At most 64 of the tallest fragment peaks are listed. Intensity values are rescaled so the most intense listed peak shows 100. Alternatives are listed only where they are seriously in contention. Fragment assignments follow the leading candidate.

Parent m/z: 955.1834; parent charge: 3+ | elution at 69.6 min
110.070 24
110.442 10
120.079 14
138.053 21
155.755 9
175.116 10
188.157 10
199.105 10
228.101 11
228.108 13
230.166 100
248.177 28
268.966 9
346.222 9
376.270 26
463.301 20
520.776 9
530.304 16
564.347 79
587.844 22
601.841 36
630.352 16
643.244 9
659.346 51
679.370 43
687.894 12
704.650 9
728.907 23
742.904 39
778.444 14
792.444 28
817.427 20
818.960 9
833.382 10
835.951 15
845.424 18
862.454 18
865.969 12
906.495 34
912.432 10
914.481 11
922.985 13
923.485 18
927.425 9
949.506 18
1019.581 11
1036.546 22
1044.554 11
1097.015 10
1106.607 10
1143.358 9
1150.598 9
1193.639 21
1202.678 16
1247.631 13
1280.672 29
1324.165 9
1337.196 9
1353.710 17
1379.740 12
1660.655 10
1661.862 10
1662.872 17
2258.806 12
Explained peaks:
y1 +K(+229.16) 376.27
y2 +S 463.30
y3 +T 564.35
y4 +D 679.37
y6 +NL 906.50
y7 +L 1019.58
y8 +S 1106.61
y9 +S 1193.64
y10 +S 1280.67
y11 +V 1379.74
y14 +GPQ 1661.86
b4 530.30
b5 +E 659.35
b6 +W 845.42
b7 +K(+229.16) 1202.68
b7(2+) 601.84
b8(2+) +G 630.35
b10(2+) +PQ 742.90
b11(2+) +V 792.44
b12(2+) +S 835.95
b14(2+) +SS 922.99
b16(2+) +LN 1036.55
b18(2+) +LD 1150.60
b14-NH3(2+) 914.48
a2 346.22
a6 817.43
p-NH3(3+) 949.51
intact tag 230.17
b14(2+)+i 923.49
y14+i 1662.87
ID: (+229.16)-GSGVEWK(+229.16)GPQVSSSLNLDTSK(+229.16) [near certain]
Mods: a TMT 6/10/11-plex tag on the N-terminus, a TMT 6/10/11-plex tag on K7 and a TMT 6/10/11-plex tag on K21; Calculated mass: 2862.5696 Da; Mass error: -14.4 ppm; Bond coverage: 16 of 20; Source protein: AHNAK nucleoprotein (Ahnak, E9Q616); Residues: 5365-5385; Taxon: Mus musculus; Neutral mass: 2862.528 Da; Order not shown by the fragments: G1-V4, P9-Q10

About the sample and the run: Organism of origin: Mus musculus. The sample: run type: fraction series; material: striatum; mixed conditions: vehicle + L-dopa and sitagliptin + L-dopa; fraction: fraction 11. Proteins were cut into peptides with trypsin. Spectra were acquired by HCD fragmentation; the instrument was Orbitrap Exploris 240.